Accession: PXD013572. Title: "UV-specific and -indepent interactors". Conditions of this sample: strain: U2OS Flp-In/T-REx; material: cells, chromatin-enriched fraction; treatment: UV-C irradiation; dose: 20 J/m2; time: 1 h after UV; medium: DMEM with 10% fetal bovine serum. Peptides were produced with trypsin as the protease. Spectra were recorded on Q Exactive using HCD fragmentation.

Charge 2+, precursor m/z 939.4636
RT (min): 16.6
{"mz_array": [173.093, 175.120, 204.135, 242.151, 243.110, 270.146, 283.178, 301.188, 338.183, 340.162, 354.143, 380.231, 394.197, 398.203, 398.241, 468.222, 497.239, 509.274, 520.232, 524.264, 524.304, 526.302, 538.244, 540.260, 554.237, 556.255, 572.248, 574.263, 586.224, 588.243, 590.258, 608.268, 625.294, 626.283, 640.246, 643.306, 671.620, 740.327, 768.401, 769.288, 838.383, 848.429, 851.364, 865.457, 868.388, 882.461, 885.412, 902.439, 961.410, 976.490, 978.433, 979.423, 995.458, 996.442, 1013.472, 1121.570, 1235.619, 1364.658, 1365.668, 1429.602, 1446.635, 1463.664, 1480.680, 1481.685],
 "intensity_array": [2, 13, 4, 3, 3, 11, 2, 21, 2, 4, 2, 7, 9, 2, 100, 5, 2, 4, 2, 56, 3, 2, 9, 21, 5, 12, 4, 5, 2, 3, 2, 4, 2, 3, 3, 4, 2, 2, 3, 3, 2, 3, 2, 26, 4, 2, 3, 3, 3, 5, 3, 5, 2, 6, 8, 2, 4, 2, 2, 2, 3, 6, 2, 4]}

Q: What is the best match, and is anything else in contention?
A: LGTNQENQQPNQQPPGK [0.99]

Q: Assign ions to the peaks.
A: 204.135 (y(2)); 243.110 (internal-NQ); 283.178 (y(3)-H2O); 301.188 (y(3)); 340.162 (internal-QPN); 380.231 (y(4)-H2O); 398.241 (y(4)); 468.222 (internal-NQQP); 497.239 (b(5)-NH3); 509.274 (y(5)-NH3); 526.302 (y(5)); 625.294 (b(6)-H2O); 626.283 (b(6)-NH3); 643.306 (b(6)); 740.327 (b(7)-NH3); 768.401 (y(7)); 848.429 (y(8)-NH3); 865.457 (y(8)); 868.388 (b(8)-NH3); 885.412 (b(8)); 976.490 (y(9)-NH3); 995.458 (b(9)-H2O); 996.442 (b(9)-NH3); 1013.472 (b(9)); 1121.570 (y(10)); 1235.619 (y(11)); 1364.658 (y(12)); 1365.668 (y(12) iso1); 1463.664 (b(13)-NH3); 1480.680 (b(13)); 1481.685 (b(13) iso1)

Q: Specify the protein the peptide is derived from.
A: Kinesin-like protein KIF20A (KIF20A, O95235), residues 830 to 846.